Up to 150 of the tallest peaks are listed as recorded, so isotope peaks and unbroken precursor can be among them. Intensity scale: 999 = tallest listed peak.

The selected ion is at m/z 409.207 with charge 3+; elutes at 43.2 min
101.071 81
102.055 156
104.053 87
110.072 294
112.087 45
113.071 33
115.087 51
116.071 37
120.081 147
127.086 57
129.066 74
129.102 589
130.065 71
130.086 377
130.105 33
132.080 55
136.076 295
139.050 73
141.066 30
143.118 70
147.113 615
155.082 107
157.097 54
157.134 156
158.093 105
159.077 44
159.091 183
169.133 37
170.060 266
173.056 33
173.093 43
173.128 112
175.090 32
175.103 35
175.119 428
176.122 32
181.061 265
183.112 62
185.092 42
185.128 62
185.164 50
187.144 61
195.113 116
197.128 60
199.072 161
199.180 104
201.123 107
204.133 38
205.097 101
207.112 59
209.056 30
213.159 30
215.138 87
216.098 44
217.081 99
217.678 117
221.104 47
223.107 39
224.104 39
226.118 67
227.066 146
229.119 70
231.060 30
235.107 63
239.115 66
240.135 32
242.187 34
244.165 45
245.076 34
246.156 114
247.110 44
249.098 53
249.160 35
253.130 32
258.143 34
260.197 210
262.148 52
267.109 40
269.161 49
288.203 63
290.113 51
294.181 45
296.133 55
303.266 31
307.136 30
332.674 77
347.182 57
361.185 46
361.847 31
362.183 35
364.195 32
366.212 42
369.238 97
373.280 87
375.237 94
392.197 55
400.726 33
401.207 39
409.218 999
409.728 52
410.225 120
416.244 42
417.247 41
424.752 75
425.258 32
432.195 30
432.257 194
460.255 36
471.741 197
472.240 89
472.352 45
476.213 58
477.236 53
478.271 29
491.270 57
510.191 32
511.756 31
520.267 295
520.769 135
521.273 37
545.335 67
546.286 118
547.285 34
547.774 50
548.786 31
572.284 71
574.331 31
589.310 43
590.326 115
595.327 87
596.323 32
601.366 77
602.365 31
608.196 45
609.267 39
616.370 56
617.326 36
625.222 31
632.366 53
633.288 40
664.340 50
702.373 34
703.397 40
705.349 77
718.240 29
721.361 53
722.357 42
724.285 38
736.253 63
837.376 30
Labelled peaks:
- imm(Q), 101.071
- a(1), 102.055
- imm(H), 110.072
- y(1)-H2O, 129.102
- y(1)-NH3, 130.086
- y(1)-H2O 13C, 130.105
- y(1), 147.113
- y(3)^2, 187.144
- a(2), 217.081
- b(2)-H2O, 227.066
- y(2)-H2O, 242.187
- b(2), 245.076
- y(2), 260.197
- y(6)^2, 369.238
- y(3), 373.280
- y(7)-H2O^2, 424.752
- y(7)-H2O^2 13C, 425.258
- y(4), 472.352
- y(8)^2, 491.270
- internal DEHQ, 510.191
- y(9)^2, 548.786
- b(5)-H2O, 608.196
- b(6)-H2O, 736.253
Candidate sequences:
1) EDDEHQVIIK	99%
Molecular formula: C52H84N14O20
Cleavages seen: 7 of 9
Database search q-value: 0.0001
Taxon: Homo sapiens
Measured neutral mass: 1224.599 Da
Order taken from the database: D3-E4, H5-Q6

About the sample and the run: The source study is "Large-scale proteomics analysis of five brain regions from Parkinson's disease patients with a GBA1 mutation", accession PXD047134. The sample under study is from Homo sapiens. Tissue lysed in 5% SDS, S-Trap digestion with trypsin, nanoUPLC C18 (T3 HSS) 150 min gradient, Q Exactive HFX, data-dependent acquisition Top20. Experimental condition: material: brain tissue; clinical group: idiopathic Parkinson's disease. The proteins underwent trypsin digestion. MS/MS fragmentation: HCD.